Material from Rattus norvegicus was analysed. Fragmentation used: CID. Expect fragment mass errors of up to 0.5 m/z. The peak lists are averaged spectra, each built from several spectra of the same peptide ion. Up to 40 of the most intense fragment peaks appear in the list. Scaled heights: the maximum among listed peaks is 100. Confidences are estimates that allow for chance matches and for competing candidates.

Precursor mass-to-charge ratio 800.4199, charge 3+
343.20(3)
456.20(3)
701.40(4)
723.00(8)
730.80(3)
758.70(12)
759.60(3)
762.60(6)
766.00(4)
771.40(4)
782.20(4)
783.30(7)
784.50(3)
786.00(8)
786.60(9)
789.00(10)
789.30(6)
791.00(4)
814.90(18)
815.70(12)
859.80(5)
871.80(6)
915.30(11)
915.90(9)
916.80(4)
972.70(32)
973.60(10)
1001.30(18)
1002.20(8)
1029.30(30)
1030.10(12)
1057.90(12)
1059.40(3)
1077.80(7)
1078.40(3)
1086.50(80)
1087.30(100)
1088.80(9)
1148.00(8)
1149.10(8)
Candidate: NLDLDSIIAEVQSQYEIIAHK
Probability: 0.99
Mods: none | Molecular formula: C106H171N27O36 | Protein: Keratin, type II cytoskeletal 2 epidermal (Krt2, Q6IG02) | Residues: 361-381 | Organism: Rattus norvegicus | Residues the ladder does not order: E10-Q12, Q14-K21
Peaks accounted for: y(19)^2 1086.50, y(17)^2 972.70, y(18)^2 1029.30, y(14)^2 814.90, y(8) 1001.30, y(13)^2 758.70, y(16)^2 915.30, y(9) 1088.80, y(12)^2 723.00, y(8) isotope 1002.20, y(20)^3 762.60, y(15)^2 871.80, b(7) 771.40, b(3) 343.20, b(4) 456.20